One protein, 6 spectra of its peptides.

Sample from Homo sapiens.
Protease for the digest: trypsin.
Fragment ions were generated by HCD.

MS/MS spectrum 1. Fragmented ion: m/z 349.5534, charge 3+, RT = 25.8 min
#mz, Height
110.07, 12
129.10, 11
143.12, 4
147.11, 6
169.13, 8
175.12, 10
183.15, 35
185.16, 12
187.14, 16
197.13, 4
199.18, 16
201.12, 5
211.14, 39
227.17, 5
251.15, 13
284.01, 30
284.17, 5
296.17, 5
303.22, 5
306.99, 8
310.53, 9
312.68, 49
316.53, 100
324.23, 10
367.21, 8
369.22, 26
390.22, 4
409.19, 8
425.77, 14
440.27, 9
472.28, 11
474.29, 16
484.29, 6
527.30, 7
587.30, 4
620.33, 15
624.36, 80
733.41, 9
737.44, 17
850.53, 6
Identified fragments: 110.07 [Imm-H], 169.13 [a2], 175.12 [y1], 183.15 [internal PL-CO], 197.13 [b2], 199.18 [internal LL-CO], 211.14 [internal PL], 227.17 [internal LL], 303.22 [y2], 312.68 [y5++], 316.53 [y8+++], 324.23 [internal PLL], 369.22 [y6++], 425.77 [y7++], 440.27 [y3], 474.29 [y8++], 527.30 [y4], 624.36 [y5], 737.44 [y6], 850.53 [y7]
Top hit: VPLLPSHKR (99%)

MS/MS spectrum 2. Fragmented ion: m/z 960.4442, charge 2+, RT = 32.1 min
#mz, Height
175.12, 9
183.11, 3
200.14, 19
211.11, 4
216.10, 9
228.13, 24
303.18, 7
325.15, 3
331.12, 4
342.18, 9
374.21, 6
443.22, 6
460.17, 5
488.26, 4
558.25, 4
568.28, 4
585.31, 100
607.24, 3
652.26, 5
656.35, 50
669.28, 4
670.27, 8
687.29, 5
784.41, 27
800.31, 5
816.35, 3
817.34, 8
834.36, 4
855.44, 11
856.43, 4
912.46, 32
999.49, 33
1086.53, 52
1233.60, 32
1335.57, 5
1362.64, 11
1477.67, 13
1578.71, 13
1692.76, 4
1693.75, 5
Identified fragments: 175.12 [y1], 200.14 [a2], 211.11 [b2-NH3], 216.10 [internal NT], 228.13 [b2], 303.18 [y2], 325.15 [b3-NH3], 331.12 [internal NTD], 342.18 [b3], 374.21 [y3], 443.22 [b4], 460.17 [internal NTDQ(+0.98)], 488.26 [y4], 558.25 [b5], 568.28 [y5-NH3], 585.31 [y5], 656.35 [y6], 669.28 [b6-H2O], 670.27 [b6-NH3], 687.29 [b6], 784.41 [y7], 816.35 [b7-H2O], 817.34 [b7-NH3], 834.36 [b7], 855.44 [y8], 912.46 [y9], 999.49 [y10], 1086.53 [y11], 1233.60 [y12], 1335.57 [b13], 1362.64 [y13], 1477.67 [y14], 1578.71 [y15], 1692.76 [y16], 1693.75 [y16 isotope]
Top hit: NLNTDQ(+0.98)FSSGAQAPNAQR (99%)

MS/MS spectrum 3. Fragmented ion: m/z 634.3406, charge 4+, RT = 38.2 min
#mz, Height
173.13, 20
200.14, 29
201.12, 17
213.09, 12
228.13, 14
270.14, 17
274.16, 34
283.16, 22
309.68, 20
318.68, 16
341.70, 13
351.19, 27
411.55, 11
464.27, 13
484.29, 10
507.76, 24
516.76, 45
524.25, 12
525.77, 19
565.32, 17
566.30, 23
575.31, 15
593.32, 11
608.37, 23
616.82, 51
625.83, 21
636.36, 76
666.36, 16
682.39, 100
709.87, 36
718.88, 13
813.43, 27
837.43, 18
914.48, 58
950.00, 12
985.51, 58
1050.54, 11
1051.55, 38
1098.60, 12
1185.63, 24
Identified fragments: 173.13 [internal TV-CO], 201.12 [internal TV], 213.09 [internal PD], 228.13 [y6+++], 270.14 [internal TAP], 274.16 [b5-H2O++], 283.16 [b5++], 309.68 [b6-H2O++], 318.68 [b6++], 341.70 [y6++], 351.19 [b3], 464.27 [b4], 484.29 [y4], 516.76 [b10-H2O++], 525.77 [b10++], 565.32 [b5], 566.30 [b11-H2O++], 575.31 [b11++], 593.32 [y11++], 616.82 [b12-H2O++], 625.83 [b12++], 636.36 [b6], 666.36 [b13-H2O++], 682.39 [y6], 709.87 [b14-H2O++], 718.88 [b14++], 813.43 [y7], 914.48 [y8], 950.00 [y18++], 985.51 [y9], 1050.54 [b10], 1098.60 [y10], 1185.63 [y11]
Top hit: RGHLTAPDTTVTVSIATMPTHSIK (99%)

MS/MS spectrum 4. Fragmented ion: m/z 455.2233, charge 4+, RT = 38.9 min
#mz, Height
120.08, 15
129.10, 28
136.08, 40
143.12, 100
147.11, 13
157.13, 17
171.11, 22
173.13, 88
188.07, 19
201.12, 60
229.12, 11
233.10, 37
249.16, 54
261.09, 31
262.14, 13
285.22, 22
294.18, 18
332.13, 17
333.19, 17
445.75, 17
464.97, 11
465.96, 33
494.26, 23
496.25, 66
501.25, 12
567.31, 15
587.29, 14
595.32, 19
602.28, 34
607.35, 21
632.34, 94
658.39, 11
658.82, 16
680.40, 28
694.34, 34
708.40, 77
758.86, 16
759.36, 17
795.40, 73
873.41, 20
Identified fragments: 129.10 [y1-H2O], 136.08 [Imm-Y], 143.12 [a2], 147.11 [y1], 171.11 [b2], 262.14 [y2], 332.13 [internal MEA], 496.25 [y4], 501.25 [y8++], 595.32 [y5], 602.28 [y10++], 658.82 [y11++], 694.34 [y12++], 758.86 [y13++], 759.36 [y13++ isotope], 873.41 [y7]
Top hit: GLMEAISDKYDVPHDK (99%)

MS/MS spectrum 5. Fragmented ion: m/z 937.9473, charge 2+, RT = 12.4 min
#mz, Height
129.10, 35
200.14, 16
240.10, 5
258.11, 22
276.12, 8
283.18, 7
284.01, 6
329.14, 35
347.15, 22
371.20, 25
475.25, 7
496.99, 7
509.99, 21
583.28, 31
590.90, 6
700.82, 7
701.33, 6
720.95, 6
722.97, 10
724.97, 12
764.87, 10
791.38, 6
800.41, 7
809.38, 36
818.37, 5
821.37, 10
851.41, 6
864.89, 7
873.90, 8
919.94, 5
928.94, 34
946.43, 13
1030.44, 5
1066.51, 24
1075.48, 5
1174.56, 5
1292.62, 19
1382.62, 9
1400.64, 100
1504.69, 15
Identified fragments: 129.10 [y1-H2O], 200.14 [internal AK], 258.11 [b3-H2O], 276.12 [b3], 329.14 [b4-H2O], 347.15 [b4], 371.20 [y3], 475.25 [b5], 583.28 [y5], 700.82 [y12++], 701.33 [b7], 764.87 [y13++], 791.38 [y7-H2O], 800.41 [b8], 809.38 [y7], 821.37 [b15++], 864.89 [b16++], 928.94 [prec-H2O++], 946.43 [y8], 1066.51 [b10], 1075.48 [y9], 1174.56 [y10], 1292.62 [b12], 1382.62 [y12-H2O], 1400.64 [y12], 1504.69 [b14]
Top hit: SSTAKPEVEHPEPDHSK (99%)

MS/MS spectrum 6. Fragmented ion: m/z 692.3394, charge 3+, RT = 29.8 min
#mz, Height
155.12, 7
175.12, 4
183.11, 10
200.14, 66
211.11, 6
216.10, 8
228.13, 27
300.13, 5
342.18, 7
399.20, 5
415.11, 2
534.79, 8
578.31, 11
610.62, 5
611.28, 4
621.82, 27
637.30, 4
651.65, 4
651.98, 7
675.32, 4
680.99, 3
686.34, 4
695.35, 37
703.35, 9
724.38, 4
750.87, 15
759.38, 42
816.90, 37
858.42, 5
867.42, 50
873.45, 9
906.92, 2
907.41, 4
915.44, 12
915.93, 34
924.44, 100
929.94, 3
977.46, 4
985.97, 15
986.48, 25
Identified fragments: 175.12 [y1], 200.14 [a2], 211.11 [b2-NH3], 216.10 [internal NT], 228.13 [b2], 342.18 [b3], 534.79 [y10++], 578.31 [y11++], 621.82 [y12++], 686.34 [prec-H2O+++], 695.35 [y13++], 724.38 [y6-NH3], 750.87 [y14-NH3++], 759.38 [y14++], 816.90 [y15++], 858.42 [y16-H2O++], 867.42 [y16++], 915.44 [y17-H2O++], 915.93 [y17-NH3++], 924.44 [y17++]
Top hit: NLNTDQFSSGAQAPNAQRR (99%)

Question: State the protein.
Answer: Grainyhead-like protein 1 homolog (GRHL1, Q9NZI5).

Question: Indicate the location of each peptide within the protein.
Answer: SSTAKPEVEHPEPDHSK (76-92), RGHLTAPDTTVTVSIATMPTHSIK (135-158), NLNTDQFSSGAQAPNAQR (189-206), NLNTDQFSSGAQAPNAQRR (189-207), VPLLPSHKR (446-454), GLMEAISDKYDVPHDK (555-570).

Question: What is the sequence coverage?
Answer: Of the 618 residues in the protein, the peptides cover 85, or 14%.